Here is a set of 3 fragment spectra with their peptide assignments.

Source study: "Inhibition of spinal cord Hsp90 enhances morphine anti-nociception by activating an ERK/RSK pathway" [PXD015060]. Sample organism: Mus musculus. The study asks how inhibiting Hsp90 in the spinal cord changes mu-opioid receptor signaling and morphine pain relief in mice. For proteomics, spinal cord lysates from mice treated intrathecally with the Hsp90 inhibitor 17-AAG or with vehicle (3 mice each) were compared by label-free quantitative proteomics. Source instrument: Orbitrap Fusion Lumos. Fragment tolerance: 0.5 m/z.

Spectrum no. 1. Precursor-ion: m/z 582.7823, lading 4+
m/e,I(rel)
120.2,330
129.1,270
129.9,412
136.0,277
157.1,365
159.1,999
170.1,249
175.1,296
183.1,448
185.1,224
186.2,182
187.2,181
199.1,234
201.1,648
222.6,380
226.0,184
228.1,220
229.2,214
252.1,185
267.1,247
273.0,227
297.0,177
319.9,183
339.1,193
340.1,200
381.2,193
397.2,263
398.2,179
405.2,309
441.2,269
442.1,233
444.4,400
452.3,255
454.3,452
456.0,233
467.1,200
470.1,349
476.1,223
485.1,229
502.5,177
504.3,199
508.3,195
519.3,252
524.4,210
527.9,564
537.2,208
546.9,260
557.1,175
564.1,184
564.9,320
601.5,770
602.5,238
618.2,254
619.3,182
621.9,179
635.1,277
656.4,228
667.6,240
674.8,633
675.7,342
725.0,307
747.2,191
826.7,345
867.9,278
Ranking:
1. EVWDM(+15.99)FGVFFFNHPDLRR: 99%
Precursor error: +2.4 ppm | Intensity explained: 34% | Cleavages seen: 8 of 17 | Taxon: Mus musculus | Observed mass: 2327.100 Da
Fragment assignments: Imm-W 159.1, y9²⁺ 601.5, a2 201.1, y10²⁺ 674.8, y8²⁺ 527.9, y7²⁺ 454.3, y3 444.4, y1-H2O 157.1, y13²⁺ 826.7, Imm-F 120.2, y1 175.1, b3-H2O or y6²⁺ 397.2, y5 656.4

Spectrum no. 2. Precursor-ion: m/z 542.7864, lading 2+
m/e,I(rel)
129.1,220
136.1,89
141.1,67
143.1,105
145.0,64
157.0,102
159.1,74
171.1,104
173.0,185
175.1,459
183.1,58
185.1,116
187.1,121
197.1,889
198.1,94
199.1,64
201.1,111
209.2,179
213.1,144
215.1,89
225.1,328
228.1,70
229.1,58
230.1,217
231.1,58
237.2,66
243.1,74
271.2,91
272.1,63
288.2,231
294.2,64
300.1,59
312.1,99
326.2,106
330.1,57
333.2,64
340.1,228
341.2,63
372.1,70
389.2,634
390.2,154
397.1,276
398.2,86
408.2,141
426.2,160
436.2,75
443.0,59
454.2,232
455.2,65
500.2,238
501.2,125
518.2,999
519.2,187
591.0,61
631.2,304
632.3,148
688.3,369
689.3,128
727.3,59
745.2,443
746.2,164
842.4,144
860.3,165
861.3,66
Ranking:
1. (-18.01)-EIDGGLETLR: 99%
Precursor error: +2.0 ppm | Intensity explained: 70% | Cleavages seen: 8 of 9 | Taxon: Mus musculus | Observed mass: 1083.558 Da
Fragment assignments: y4 518.2, a2 197.1, y3 389.2, y1 175.1, y7 745.2, y6 688.3, b2 225.1, y5 631.2, b4 397.1, y4-H2O 500.2, b5 454.2, y2 288.2, b3 340.1, y4 iso1 519.2, y8 860.3, y7 iso1 746.2, a5 426.2, y3 iso1 390.2, y5 iso1 632.3, y8-H2O 842.4, y6 iso1 689.3, y1-H2O 157.0, a3 312.1, y2-NH3 271.2, b4 iso1 398.2, b5-H2O 436.2, y3-NH3 372.1, y8 iso1 861.3, b5 iso1 455.2, y7-H2O 727.3

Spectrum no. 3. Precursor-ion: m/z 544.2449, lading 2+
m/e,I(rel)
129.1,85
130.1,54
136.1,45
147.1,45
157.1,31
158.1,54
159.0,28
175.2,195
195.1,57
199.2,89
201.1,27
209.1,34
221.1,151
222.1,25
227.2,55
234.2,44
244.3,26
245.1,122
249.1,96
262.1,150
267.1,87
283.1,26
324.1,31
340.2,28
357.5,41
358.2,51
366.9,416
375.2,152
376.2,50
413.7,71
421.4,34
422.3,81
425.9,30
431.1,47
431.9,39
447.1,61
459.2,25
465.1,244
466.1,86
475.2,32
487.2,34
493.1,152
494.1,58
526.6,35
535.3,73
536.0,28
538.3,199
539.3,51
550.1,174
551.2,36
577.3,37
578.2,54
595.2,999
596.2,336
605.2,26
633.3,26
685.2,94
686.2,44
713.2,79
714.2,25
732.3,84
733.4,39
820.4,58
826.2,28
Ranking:
1. (-17.03)-QDEHGYISR: 99%
Precursor error: +2.0 ppm | Intensity explained: 65% | Cleavages seen: 7 of 8 | Taxon: Mus musculus | Observed mass: 1086.475 Da
Fragment assignments: y5 595.2, y6²⁺ 366.9, y5 iso1 596.2, y4 538.3, y1 175.2, b5 550.1, y3 375.2, b4 493.1, y2 262.1, y2-NH3 245.1, y6 732.3, y7-H2O²⁺ 422.3, b6 713.2, b4 iso1 494.1, b2 227.2, y1-NH3 158.1, y3-NH3 358.2, y4 iso1 539.3, y3 iso1 376.2, Imm-Y 136.1, y6 iso1 733.4, y5-H2O 577.3, b5 iso1 551.2, b2-H2O 209.1, b4-H2O 475.2, y1-H2O 157.1, b7 826.2, b6 iso1 714.2